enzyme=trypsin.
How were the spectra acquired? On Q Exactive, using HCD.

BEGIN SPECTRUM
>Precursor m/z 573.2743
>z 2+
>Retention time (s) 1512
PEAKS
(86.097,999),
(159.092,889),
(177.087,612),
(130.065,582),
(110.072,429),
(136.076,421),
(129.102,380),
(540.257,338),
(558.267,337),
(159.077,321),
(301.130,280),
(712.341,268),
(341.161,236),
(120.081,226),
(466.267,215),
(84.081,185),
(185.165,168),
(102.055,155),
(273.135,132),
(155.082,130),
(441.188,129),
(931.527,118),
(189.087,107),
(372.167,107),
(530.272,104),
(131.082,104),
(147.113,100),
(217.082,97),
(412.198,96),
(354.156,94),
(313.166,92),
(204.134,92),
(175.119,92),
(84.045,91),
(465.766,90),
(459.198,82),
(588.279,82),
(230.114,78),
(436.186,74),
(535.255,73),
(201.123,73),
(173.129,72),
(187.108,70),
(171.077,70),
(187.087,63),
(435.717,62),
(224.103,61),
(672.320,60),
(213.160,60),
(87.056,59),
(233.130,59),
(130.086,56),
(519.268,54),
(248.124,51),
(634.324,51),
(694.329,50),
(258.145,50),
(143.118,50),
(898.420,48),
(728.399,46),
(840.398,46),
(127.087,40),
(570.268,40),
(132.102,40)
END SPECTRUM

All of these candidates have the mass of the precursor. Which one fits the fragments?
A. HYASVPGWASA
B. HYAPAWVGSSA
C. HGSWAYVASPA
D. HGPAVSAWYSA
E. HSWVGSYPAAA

Which one? A, HYASVPGWASA. The b and y ions that match come to 9 for A, 4 for B, 1 for C, 1 for D and 0 for E.

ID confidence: 99%
Matched peaks: 110.072 = immonium H, 127.087 = int(PG-28), 136.076 = immonium Y, 155.082 = int(PG), 159.077 = y(2)-18, 159.092 = immonium W, 177.087 = y(2), 187.108 = int(SV), 230.114 = y(3)-18, 248.124 = y(3), 258.145 = int(ASV), 273.135 = a(2), 301.130 = b(2), 341.161 = int(PGW), 354.156 = b(3)-18, 372.167 = b(3), 412.198 = int(PGWA), 441.188 = b(4)-18, 459.198 = b(4), 530.272 = a(5), 540.257 = b(5)-18, 558.267 = b(5), 570.268 = y(6)-18, 588.279 = y(6), 694.329 = b(7)-18, 712.341 = b(7), 898.420 = b(8)